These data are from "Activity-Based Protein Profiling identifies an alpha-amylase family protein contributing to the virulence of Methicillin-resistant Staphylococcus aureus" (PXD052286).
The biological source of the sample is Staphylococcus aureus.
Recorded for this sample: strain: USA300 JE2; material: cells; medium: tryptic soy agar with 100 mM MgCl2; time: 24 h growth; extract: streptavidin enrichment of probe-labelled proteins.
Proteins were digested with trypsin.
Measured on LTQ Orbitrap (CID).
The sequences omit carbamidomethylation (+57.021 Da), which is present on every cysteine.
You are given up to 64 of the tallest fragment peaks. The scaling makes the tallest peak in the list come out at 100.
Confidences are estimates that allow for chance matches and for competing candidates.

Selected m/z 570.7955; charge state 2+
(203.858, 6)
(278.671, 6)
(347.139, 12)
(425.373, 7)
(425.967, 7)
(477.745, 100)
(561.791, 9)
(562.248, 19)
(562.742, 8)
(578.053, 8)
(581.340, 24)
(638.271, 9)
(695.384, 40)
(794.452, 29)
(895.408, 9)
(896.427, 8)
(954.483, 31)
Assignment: SVCVNPTHVK (secure)
Precursor error: +0.6 ppm; Explained intensity: 77%; Bond coverage: 5 of 9; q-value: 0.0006; Observed mass: 1139.576 Da; Order not shown by the fragments: S1-V2, P6-H8, V9-K10
Fragment annotation: b3 at 347.139, y8^2+ at 477.745, p-H2O^2+ at 561.791, y5 at 581.340, y6 at 695.384, y7 at 794.452, b8 at 895.408, y8 at 954.483